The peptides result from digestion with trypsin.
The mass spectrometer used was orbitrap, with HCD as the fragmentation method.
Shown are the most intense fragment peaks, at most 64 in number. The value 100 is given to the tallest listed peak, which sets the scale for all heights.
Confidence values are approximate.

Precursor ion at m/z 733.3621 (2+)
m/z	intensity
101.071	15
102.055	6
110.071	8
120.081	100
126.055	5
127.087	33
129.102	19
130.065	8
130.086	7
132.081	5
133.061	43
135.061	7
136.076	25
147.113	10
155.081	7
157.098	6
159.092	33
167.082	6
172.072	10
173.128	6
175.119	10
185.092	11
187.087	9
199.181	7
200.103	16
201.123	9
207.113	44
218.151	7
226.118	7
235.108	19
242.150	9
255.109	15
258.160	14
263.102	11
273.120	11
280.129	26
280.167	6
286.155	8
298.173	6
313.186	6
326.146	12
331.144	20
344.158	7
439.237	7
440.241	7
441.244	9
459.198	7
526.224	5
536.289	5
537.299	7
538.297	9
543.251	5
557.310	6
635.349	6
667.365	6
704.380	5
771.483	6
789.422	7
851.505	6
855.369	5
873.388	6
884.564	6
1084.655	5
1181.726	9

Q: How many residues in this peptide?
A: 14 residues in total.

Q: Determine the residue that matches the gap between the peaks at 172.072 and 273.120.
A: Taking the difference yields 101.048, in agreement with threonine (T), residue mass 101.048.

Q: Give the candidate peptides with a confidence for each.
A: GNTAAQMAQILSFN, 0.99

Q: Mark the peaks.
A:
101.071  Imm-Q
120.081  Imm-F
133.061  y1
172.072  b2
255.109  b3-H2O
263.102  y2-NH3
273.120  b3
280.129  y2
313.186  internal-AQI
326.146  b4-H2O
331.144  internal-AQM
344.158  b4
526.224  b6-NH3
543.251  b6
873.388  b9